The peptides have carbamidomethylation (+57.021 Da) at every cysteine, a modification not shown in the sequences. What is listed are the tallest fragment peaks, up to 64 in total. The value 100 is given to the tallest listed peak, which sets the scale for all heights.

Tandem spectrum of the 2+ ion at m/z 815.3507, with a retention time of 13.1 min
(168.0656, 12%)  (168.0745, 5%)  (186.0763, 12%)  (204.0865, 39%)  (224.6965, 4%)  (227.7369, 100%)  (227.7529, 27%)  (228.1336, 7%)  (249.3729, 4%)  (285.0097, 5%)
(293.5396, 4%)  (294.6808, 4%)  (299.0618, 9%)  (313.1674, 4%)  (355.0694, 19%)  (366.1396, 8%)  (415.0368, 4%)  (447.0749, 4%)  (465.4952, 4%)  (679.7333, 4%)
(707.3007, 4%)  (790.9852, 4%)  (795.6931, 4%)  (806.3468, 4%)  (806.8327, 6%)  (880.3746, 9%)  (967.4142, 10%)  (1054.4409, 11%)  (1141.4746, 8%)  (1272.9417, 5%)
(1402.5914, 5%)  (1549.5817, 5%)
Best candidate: LNSSSSSSSSNSSNER - 0.90
PTMs: none | Chemical formula: C59H100N22O32 | Explained intensity: 17% | Cleavages seen: 5 of 15 | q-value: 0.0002 | Observed mass: 1628.687 Da
Peak identities: 1054.4409 is y10, 967.4142 is y9, 880.3746 is y8, 1141.4746 is y11, 228.1336 is b2, 806.8327 is precursor-NH3++, 1402.5914 is y14, 806.3468 is precursor-H2O++

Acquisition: Peptides were produced with trypsin as the protease. Fragmented using HCD.